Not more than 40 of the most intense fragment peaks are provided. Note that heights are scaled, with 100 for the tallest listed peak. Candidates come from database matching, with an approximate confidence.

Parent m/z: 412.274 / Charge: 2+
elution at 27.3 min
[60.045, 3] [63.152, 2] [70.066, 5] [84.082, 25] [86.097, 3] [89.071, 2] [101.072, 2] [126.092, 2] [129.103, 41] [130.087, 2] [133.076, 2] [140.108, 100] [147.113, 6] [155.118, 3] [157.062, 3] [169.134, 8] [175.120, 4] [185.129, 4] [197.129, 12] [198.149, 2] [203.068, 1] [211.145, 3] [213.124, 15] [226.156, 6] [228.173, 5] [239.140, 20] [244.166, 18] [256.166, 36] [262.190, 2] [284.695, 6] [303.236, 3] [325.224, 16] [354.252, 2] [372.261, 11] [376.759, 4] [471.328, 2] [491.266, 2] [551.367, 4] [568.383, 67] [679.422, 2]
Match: AK[+56.0262]PVKPK
Certainty: 90%
Mods: propionylation on K2; Formula: C39H70N10O9; Matched intensity: 64%; Backbone bonds with an ion: 6 of 6; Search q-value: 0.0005; Species: Homo sapiens; Order not fixed by the main ion series: none
Interpreted peaks:
[60.045, 3][n/a] [63.152, 2][n/a] [70.066, 5][imm. P] [84.082, 25][imm. K-17] [86.097, 3][n/a] [89.071, 2][n/a] [101.072, 2][n/a] [126.092, 2][n/a] [129.103, 41][y1-18] [130.087, 2][y1-17] [133.076, 2][n/a] [140.108, 100][n/a] [147.113, 6][y1] [155.118, 3][n/a] [157.062, 3][n/a] [169.134, 8][int(PV-28)] [175.120, 4][n/a] [185.129, 4][n/a] [197.129, 12][int(PV)] [198.149, 2][n/a] [203.068, 1][n/a] [211.145, 3][n/a] [213.124, 15][n/a] [226.156, 6][y2-18] [228.173, 5][a2] [239.140, 20][b2-17] [244.166, 18][y2] [256.166, 36][b2] [262.190, 2][n/a] [284.695, 6][y5^2] [303.236, 3][n/a] [325.224, 16][a3] [354.252, 2][y3-18] [372.261, 11][y3] [376.759, 4][y6^2] [471.328, 2][y4] [491.266, 2][n/a] [551.367, 4][n/a] [568.383, 67][y5] [679.422, 2][n/a]

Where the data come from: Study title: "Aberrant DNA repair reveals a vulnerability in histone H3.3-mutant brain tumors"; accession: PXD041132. Sample species: Homo sapiens. Experimental condition: strain: U2OS; material: cells (histone gel bands from total extract). Digestion was done with trypsin. Instrument and fragmentation method: Q Exactive HF, HCD.